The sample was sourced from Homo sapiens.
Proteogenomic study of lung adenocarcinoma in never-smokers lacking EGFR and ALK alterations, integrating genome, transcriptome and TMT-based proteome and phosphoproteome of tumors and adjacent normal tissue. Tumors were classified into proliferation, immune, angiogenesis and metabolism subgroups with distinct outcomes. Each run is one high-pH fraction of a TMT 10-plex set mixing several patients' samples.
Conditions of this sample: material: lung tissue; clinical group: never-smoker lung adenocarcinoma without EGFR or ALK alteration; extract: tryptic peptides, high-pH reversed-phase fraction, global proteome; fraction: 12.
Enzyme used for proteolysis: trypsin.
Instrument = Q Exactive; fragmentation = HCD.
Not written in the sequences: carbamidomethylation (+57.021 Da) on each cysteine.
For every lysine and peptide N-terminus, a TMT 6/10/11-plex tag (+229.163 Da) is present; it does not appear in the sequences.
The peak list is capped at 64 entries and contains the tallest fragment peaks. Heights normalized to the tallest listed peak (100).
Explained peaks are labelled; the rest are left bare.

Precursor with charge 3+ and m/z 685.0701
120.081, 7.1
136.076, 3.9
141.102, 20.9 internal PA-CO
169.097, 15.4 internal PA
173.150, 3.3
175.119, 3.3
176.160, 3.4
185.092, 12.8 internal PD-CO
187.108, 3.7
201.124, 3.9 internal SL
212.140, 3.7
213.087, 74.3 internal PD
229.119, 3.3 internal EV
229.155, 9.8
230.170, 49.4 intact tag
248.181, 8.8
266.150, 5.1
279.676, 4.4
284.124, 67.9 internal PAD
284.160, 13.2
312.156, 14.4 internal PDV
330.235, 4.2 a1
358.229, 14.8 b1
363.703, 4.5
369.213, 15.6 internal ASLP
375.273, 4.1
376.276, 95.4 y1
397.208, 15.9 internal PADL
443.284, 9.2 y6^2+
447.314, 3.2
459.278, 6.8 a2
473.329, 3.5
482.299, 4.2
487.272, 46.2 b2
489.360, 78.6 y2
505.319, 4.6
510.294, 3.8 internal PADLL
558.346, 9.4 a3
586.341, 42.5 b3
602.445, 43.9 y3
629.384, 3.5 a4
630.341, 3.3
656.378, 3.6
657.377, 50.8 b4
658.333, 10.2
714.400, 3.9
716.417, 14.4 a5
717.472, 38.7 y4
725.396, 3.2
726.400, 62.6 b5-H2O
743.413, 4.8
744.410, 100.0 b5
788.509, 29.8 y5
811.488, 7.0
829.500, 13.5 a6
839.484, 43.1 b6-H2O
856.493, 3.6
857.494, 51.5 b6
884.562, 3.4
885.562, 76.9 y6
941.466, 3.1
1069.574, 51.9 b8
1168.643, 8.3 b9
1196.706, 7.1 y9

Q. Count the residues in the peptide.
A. The peptide is 15 residues long.

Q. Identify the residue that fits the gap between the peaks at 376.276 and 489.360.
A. The observed gap, 113.084, agrees with the residue mass of leucine or isoleucine (L/I), 113.084.

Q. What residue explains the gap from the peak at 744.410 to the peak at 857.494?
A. The gap amounts to 113.084; the matching residue is leucine or isoleucine (L/I) at residue mass 113.084.

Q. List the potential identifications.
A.
1. QEVASLPDVPADLLK: 99%